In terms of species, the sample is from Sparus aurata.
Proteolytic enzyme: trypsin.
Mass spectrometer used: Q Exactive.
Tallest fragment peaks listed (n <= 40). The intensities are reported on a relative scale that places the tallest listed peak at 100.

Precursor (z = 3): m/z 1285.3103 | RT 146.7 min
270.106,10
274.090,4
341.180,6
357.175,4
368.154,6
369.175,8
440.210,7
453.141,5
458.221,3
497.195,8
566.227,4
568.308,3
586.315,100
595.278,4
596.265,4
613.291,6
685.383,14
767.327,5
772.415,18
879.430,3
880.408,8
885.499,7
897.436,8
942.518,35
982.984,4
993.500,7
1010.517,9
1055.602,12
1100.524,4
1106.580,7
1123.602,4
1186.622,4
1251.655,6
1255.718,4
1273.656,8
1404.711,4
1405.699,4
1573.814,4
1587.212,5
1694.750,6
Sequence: QQQEVNGILLQSLDDQETELDDSSLIGLSVPGDVAK
Certainty: highly likely, 90%
Not ruled out: n/a
Bond coverage: 12 of 35
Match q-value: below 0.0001
Protein's organism: Sparus aurata
Precursor neutral mass: 3852.909 Da
Residues the ladder does not order: Q1-V5, N6-I8, S12-S23, S24-L25, P31-K36
Ions assigned:
- 586.315: y6
- 685.383: y7
- 772.415: y8
- 885.499: y9
- 942.518: y10
- 1055.602: y11
- 1255.718: y13
- 613.291: b5
- 897.436: b8
- 1010.517: b9
- 1123.602: b10
- 1251.655: b11
- 568.308: y6-18
- 368.154: b3-17
- 497.195: b4-17
- 595.278: b5-18
- 596.265: b5-17
- 767.327: b7-17
- 879.430: b8-18
- 880.408: b8-17
- 993.500: b9-17
- 1106.580: b10-17
- 270.106: internal PGD
- 341.180: internal SVPG
- 357.175: internal QEV
- 369.175: internal VPGD
- 440.210: internal PGDVA